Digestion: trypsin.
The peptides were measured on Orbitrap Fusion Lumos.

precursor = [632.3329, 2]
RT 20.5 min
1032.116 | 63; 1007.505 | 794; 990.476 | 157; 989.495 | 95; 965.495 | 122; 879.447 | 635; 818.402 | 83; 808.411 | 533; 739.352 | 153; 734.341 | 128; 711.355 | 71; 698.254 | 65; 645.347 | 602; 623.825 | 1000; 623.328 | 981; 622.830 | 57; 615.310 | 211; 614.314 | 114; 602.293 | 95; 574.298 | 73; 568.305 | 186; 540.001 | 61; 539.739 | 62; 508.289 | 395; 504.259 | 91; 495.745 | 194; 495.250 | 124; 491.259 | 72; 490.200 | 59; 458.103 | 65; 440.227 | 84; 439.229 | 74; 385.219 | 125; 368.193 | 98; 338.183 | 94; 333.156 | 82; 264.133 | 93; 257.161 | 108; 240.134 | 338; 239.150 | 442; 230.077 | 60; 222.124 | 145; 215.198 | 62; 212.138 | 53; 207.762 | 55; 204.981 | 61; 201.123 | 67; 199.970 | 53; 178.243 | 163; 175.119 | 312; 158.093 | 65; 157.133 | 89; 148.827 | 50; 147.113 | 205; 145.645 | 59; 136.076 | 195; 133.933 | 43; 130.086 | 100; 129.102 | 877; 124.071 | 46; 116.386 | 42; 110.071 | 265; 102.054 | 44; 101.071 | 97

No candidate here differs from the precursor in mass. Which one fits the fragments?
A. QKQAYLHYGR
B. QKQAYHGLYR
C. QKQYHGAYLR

B

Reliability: firm, 99%
Peak annotations:
y1 +R: 175.12
y2 +Y: 338.18
y4 +GL: 508.29
y5 +H: 645.35
y6 +Y: 808.41
y7 +A: 879.45
y7^2+: 440.23
y8 +Q: 1007.51
y8^2+: 504.26
y9^2+ +K: 568.31
b2 +QK: 257.16
b3 +Q: 385.22
y1-17: 158.09
y4-17: 491.26
y8-17: 990.48
y8-17^2+: 495.75
b2-18: 239.15
b2-17: 240.13
b3-17: 368.19
b4-17: 439.23
b5-17: 602.29
b6-17: 739.35
a1: 101.07
prec-18^2+: 623.33
prec-17^2+: 623.83
immonium H: 110.07
immonium Y: 136.08